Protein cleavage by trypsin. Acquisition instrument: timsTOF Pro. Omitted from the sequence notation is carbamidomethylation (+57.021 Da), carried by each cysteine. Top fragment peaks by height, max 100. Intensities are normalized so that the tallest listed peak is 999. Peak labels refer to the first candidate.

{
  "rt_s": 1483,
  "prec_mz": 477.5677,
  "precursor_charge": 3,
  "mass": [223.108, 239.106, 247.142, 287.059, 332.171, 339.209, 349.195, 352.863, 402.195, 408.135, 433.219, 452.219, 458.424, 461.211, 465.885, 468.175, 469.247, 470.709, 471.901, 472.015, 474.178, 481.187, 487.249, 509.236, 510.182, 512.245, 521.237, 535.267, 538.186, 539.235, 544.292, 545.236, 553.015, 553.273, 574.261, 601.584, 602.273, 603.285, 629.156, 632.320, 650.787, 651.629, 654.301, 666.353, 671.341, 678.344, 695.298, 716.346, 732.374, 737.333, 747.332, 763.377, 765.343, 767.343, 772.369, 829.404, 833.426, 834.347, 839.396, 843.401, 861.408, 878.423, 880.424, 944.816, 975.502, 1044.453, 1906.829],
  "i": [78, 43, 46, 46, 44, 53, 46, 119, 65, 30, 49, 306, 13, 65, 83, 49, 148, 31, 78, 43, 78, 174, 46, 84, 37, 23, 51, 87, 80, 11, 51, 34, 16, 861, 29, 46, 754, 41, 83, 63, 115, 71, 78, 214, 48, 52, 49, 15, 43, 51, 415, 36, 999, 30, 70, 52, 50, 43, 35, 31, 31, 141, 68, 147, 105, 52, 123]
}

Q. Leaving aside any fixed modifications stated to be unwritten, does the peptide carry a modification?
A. Modifications to report: none.

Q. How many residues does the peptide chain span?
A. It contains 12 residues.

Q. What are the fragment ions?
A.
m/z 239.106: y2
m/z 452.219: y4
m/z 553.273: y5
m/z 666.353: y6
m/z 829.404: y7
m/z 487.249: b4
m/z 602.273: b5
m/z 765.343: b6
m/z 878.423: b7
m/z 678.344: b11(2+)
m/z 535.267: y5-H2O
m/z 469.247: b4-H2O
m/z 747.332: b6-H2O
m/z 861.408: b7-NH3
m/z 471.901: parent-NH3(3+)
m/z 474.178: internal-QTED

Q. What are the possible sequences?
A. KQTEDYITGRYG [very strong]

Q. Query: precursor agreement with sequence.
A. Referenced to the computed m/z of 477.5685, the error is -1.7 ppm.

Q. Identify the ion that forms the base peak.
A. The ion b6 gives the peak at m/z 765.343; it corresponds to the first 6 residues (KQTEDY), charge 1+.